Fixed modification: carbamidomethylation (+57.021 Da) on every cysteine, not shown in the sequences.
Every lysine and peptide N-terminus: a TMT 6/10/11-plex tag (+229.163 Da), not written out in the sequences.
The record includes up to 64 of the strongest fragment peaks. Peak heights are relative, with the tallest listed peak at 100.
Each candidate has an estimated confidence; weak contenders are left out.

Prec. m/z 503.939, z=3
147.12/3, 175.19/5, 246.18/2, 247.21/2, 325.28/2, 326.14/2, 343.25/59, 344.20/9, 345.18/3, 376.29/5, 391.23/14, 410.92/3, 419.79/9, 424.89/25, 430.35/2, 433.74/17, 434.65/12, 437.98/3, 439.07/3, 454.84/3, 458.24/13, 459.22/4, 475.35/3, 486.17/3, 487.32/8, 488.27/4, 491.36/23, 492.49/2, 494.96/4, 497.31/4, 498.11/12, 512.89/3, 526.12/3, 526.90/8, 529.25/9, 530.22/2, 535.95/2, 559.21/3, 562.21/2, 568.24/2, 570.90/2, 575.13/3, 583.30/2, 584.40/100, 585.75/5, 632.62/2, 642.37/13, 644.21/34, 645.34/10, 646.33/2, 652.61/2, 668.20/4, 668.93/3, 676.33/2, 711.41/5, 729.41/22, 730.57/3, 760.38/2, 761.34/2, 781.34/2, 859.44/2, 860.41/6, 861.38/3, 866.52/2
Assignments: 175.19 y1 | 246.18 y2 | 343.25 y3 | 391.23 y6²⁺ | 424.89 b6-H2O²⁺ | 430.35 a2 | 433.74 b6²⁺ | 458.24 y4 or b2 | 491.36 y8²⁺ | 498.11 p-H2O³⁺ | 529.25 b3 | 530.22 b3 isotope | 584.40 b8²⁺ | 642.37 b4 | 644.21 y5 | 645.34 y5 isotope | 711.41 b5-H2O | 729.41 b5 | 730.57 b5 isotope | 781.34 y6
Rank 1: DLALSHWDPAR
P(correct): 0.99
Modified residues: only the fixed ones
Molecular formula: C65[13C]4H105N18[15N]O19
Share of listed intensity explained: 70%
Bond coverage: 7 of 10
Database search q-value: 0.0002
Source protein: Mannosyl-oligosaccharide glucosidase (PAPYR_18, A0ABQ8UWK2)
Location: 648-658
Observed mass: 1508.795 Da
Residues whose order the peaks leave open: D1-A3, W7-D8

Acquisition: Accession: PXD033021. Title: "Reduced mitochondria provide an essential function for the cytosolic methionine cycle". The origin of the sample is Paratrimastix pyriformis. Sample conditions: material: cells; tmt channels: differential centrifugation subcellular fractions (LOPIT). The sample was digested using trypsin. The peptide ions were fragmented by CID; the mass spectrometer was Orbitrap Fusion. Fragments were measured at unit resolution, so match them within 0.5 m/z.